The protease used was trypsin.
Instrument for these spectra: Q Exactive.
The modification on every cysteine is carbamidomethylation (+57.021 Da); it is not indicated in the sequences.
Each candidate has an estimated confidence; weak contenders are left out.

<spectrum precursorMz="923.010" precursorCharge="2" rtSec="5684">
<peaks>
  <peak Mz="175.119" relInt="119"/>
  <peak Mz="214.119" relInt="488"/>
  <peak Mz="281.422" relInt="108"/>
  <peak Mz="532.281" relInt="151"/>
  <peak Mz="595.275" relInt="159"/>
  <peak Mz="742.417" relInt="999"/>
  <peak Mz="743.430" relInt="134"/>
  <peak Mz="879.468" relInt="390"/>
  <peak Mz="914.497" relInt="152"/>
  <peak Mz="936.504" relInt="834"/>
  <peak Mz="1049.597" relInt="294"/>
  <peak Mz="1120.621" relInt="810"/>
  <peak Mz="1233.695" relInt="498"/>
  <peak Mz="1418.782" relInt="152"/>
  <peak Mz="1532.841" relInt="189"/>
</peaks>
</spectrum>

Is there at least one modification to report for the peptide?
None.

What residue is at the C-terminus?
Arginine [R].

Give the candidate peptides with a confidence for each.
1. VNVNGGAIALGHPLGATGAR - very likely, 85%
2. VNVNGGAIAIGHPLGATGAR - long shot, 15%

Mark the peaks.
175.119 → y1
214.119 → b2
532.281 → y6
595.275 → b7-NH3
742.417 → y8
879.468 → y9
914.497 → precursor-NH3++
936.504 → y10
1049.597 → y11
1120.621 → y12
1233.695 → y13
1418.782 → y16
1532.841 → y17

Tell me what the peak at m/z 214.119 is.
That peak, m/z 214.119, is b2: the first 2 residues (VN), charge 1+.

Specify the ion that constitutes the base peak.
m/z 742.417, ion y8, the last 8 residues (PLGATGAR), charge 1+.